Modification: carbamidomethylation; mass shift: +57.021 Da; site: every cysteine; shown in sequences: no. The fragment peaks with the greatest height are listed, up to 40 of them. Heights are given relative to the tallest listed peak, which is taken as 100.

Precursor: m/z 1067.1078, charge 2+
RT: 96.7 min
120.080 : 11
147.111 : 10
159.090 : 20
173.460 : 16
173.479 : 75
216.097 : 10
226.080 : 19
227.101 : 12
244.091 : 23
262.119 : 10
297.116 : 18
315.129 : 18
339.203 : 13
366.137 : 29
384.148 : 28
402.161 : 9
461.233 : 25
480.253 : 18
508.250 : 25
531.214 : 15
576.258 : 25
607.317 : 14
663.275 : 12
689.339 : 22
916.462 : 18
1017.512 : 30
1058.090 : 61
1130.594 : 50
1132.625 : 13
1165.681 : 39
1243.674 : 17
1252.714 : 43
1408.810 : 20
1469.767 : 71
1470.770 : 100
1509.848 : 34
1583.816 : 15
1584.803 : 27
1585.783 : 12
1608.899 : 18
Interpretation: QPLWVTGVSPPVSLIISPSR [90%]
Formula: C99H161N25O27 | Theoretical neutral mass: 2132.1994 Da | Precursor mass error: +0.8 ppm | Matched intensity: 28% | Precursor neutral mass: 2132.201 Da | Residues the ladder does not order: Q1-L3, W4-V5, G7-V8, P10-R20
Explained peaks: 1058.090 [p-H2O²⁺], 1252.714 [y12], 1165.681 [y11], 1509.848 [y15], 508.250 [b4-NH3], 1408.810 [y14], 159.090 [imm W], 1243.674 [b12-H2O], 607.317 [b5-NH3], 339.203 [b3]

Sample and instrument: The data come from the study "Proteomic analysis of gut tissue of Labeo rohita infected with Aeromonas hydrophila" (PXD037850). The sample was taken from Labeo rohita. Sample details: material: intestine tissue; treatment: vehicle (PBS injection); time: 48 hours post infection. Protein digestion was performed with trypsin. How were the spectra acquired? On Orbitrap Fusion, using HCD.